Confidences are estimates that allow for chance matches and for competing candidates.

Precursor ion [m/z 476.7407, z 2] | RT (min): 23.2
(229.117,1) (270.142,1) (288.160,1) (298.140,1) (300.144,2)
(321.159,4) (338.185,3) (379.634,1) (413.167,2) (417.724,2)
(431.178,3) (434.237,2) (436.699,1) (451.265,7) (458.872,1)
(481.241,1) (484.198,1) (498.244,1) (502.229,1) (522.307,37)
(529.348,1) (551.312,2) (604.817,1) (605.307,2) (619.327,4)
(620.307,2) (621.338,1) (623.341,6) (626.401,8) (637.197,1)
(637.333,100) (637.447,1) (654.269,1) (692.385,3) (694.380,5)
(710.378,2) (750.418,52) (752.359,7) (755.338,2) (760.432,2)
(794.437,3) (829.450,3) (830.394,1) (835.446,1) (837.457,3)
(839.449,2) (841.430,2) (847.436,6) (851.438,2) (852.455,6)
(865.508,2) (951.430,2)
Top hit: DSLDALYR (confident)
Calculated mass: 951.4662 Da
Precursor mass error: +0.7 ppm
Matched intensity: 72%
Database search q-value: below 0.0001
Fragment ions: 229.117 internal-LD, 288.160 a3, 298.140 b3-H2O, 321.159 y2-NH3, 338.185 y2, 413.167 b4-H2O, 431.178 b4, 434.237 y3-NH3, 451.265 y3, 484.198 b5-H2O, 522.307 y4, 619.327 y5-H2O, 620.307 y5-NH3, 637.333 y5, 750.418 y6, 837.457 y7

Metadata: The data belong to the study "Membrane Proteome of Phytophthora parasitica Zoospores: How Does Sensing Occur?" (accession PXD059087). Sample: Phytophthora nicotianae. Sample conditions: material: zoospore flagella membrane fraction; time: zoospore stage; medium: V8 liquid medium, then 2% water agar for 7 days, zoospores released in water; extract: membrane-enriched (Mem-PER), SDS-PAGE gel band in-gel tryptic digest. Proteins were cut into peptides with trypsin. Instrument of acquisition: timsTOF Pro.